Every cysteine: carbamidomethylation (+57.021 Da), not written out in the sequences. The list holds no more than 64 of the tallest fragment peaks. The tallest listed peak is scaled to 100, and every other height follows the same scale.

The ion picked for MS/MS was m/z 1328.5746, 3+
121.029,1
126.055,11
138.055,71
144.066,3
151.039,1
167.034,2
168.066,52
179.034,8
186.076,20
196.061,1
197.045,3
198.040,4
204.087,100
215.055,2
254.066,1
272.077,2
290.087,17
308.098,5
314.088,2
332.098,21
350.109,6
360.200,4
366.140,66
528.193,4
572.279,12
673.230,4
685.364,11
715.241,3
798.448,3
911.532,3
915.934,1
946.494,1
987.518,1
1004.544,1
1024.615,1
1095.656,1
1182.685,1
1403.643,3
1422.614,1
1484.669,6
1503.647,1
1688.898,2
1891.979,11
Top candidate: YTGN[Glycan:HexNAc5Hex6NeuGc1]ASALLILPDQGR
Certainty: 90%
Elemental formula: C161H263N27O88
Share of listed intensity explained: 82%
Bond coverage: 8 of 15
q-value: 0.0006
Protein: Serine protease inhibitor A3K (Serpina3k, P07759)
Residues: 267-282
Order taken from the database: Y1-A5, P12-D13, Q14-R16
Assigned peaks: 360.200 y3 | 572.279 y5 | 685.364 y6 | 798.448 y7 | 911.532 y8 | 1024.615 y9 | 1095.656 y10 | 1182.685 y11 | 1004.544 b10 | 987.518 b10-NH3 | 138.055 HexNAc fragment | 144.066 HexNAc fragment | 168.066 HexNAc-2H2O | 186.076 HexNAc-H2O | 204.087 HexNAc | 290.087 NeuGc-H2O | 308.098 NeuGc | 366.140 HexHexNAc | 528.193 Hex2HexNAc | 946.494 Y1^2 | 1688.898 Y0 | 1891.979 Y1

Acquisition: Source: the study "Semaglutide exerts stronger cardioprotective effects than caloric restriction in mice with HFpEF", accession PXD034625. The origin of the sample is Mus musculus. Conditions of this sample: material: blood plasma. The protease used was trypsin. The data were collected using HCD fragmentation.